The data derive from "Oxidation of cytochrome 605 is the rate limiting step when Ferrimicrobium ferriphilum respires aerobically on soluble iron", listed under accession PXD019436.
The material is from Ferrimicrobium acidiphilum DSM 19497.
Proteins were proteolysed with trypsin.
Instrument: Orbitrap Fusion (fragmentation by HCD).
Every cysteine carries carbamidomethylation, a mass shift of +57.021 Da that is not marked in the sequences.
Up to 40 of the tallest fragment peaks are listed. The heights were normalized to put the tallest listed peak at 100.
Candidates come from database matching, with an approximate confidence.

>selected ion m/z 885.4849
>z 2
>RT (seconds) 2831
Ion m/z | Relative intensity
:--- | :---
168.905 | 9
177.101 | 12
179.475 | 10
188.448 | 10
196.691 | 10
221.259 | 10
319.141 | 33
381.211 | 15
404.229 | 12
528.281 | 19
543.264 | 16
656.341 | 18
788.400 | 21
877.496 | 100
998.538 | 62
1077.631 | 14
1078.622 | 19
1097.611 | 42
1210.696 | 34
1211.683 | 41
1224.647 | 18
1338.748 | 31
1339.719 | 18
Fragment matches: {"381.211": "y3 +YAK", "528.281": "y4 +F", "788.400": "y6 +PY", "998.538": "y8 +LP", "1097.611": "y9 +V", "1210.696": "y10 +L", "1338.748": "y11 +Q", "319.141": "b3 +GFN", "543.264": "b5-NH3", "656.341": "b6-NH3", "177.101": "a2"}
Putative peptide: GFNLQLVLPPYFYAK (high)
Modified residues: none; Elemental formula: C89H128N18O20; Monoisotopic mass: 1768.9552 Da; Precursor error: +0.0 ppm; Matched intensity: 53%; Bonds covered: 8 of 14; Species: Ferrimicrobium acidiphilum; Measured neutral mass: 1768.955 Da; Order taken from the database: G1-N3, L8-P9, P10-Y11, Y13-K15